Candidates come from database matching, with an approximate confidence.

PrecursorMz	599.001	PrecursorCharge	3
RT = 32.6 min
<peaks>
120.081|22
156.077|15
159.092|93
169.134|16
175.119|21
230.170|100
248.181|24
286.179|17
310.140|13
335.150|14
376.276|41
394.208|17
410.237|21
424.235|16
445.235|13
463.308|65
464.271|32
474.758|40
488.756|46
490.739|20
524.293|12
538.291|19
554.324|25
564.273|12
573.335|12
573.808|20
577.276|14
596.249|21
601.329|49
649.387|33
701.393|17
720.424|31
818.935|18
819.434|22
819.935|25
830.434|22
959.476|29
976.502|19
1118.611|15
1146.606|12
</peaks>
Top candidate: [TMT6plex]-ANRFEEVAWSK[TMT6plex]
Confidence: firm, 99%
Lower-ranked matches: n/a
Modifications: a TMT 6/10/11-plex tag on the N-terminus and a TMT 6/10/11-plex tag on K11
Molecular formula: C76[13C]8H129N19[15N]2O22
Calculated monoisotopic mass: 1793.9830 Da
Share of listed intensity explained: 60%
Protein's organism: Rattus norvegicus
Neutral mass: 1793.981 Da
Order taken from the database: A1-R3, F4-E5
Labelled peaks: {"y1": 376.276, "y2": 463.308, "y3": 649.387, "y4": 720.424, "b3^2": 286.179, "b5^2": 424.235, "b6": 976.502, "b6^2": 488.756, "b7^2": 538.291, "b8": 1146.606, "b8^2": 573.808, "b3-NH3": 554.324, "b4-NH3": 701.393, "b5-NH3": 830.434, "b6-NH3": 959.476, "a8": 1118.611, "imm. F": 120.081, "imm. W": 159.092, "intact tag": 230.170}

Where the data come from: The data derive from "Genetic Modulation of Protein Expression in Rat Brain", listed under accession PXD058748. The analysed material came from Rattus norvegicus. Recorded for this sample: material: whole brain. Enzyme: trypsin. The mass spectrometer used was Orbitrap Fusion, with HCD as the fragmentation method.